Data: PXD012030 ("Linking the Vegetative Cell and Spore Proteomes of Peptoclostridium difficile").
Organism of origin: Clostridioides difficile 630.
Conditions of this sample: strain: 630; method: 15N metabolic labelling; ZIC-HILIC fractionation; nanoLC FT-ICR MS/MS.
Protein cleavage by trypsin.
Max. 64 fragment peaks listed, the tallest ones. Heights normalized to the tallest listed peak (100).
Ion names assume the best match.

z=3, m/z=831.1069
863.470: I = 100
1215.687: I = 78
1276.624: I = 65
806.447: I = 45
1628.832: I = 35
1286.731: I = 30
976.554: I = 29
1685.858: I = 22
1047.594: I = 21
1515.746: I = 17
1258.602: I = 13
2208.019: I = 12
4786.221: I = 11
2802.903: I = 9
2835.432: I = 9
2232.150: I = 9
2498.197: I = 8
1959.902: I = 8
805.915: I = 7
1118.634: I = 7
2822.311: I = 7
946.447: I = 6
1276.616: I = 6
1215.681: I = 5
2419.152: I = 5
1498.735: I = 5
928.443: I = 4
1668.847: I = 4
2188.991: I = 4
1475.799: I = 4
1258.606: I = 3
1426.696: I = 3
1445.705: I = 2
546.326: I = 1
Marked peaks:
mz,ion
863.470,y8
806.447,y7
1628.832,b15
1286.731,y13
976.554,y9
1685.858,b16
1047.594,y10
1515.746,b14
1258.602,b11-H2O
2232.150,y21
805.915,b15-H2O^2+
1118.634,y11
1276.616,b11
1215.681,y12
1498.735,b14-NH3
1668.847,b16-NH3
1426.696,b13-H2O
546.326,y5
Candidate peptides:
1. MKHEVIHTNDAPAALGPYSQAIK 90%
PTMs: none; Formula: C110H175N31O33S; Theoretical neutral mass: 2490.2689 Da; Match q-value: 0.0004; Protein match: Translation inhibitor endoribonuclease (CD630_25130, Q182K0); Measured neutral mass: 2490.299 Da; Order not shown by the fragments: M1-K2, H3-D10, P17-Y18, S19-K23